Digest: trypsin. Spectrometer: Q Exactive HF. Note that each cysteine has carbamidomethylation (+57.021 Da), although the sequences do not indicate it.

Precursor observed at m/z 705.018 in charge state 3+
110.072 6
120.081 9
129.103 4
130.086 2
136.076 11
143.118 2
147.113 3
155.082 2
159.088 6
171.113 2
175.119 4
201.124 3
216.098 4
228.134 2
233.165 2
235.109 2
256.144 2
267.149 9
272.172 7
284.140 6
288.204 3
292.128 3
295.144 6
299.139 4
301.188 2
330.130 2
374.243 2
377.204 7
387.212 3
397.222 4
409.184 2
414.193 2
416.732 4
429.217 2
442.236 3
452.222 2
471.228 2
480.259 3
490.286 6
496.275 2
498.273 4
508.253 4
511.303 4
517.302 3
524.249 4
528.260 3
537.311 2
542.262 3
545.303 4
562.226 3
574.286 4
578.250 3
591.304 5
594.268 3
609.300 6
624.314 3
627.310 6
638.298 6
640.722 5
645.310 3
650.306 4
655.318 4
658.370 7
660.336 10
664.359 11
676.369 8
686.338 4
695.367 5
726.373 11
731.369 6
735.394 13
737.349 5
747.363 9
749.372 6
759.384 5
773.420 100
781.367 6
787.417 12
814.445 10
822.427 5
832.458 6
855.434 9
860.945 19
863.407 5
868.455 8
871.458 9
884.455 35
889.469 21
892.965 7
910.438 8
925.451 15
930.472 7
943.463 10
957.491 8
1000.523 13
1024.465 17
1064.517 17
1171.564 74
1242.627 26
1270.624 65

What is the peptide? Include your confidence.
FFVNPGSATGAYQPWLTEK
Conf.: near certain

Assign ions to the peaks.
147.113 is y1+ | 377.204 is y3+ | 490.286 is y4+ | 676.369 is y5+ | 773.420 is y6+ | 387.212 is y6++ | 726.373 is y13++ | 295.144 is b2+ | 508.253 is b4+ | 749.372 is b7+ | 129.103 is y1-H2O+ | 130.086 is y1-NH3+ | 884.455 is y7-NH3+ | 442.236 is y7-H2O++ | 645.310 is b6-NH3+ | 267.149 is a2+ | 480.259 is a4+ | 216.098 is internal GSA | 292.128 is internal GAY | 397.222 is internal PWL | 498.273 is internal PWLT | 627.310 is internal PWLTE | 120.081 is immonium F | 136.076 is immonium Y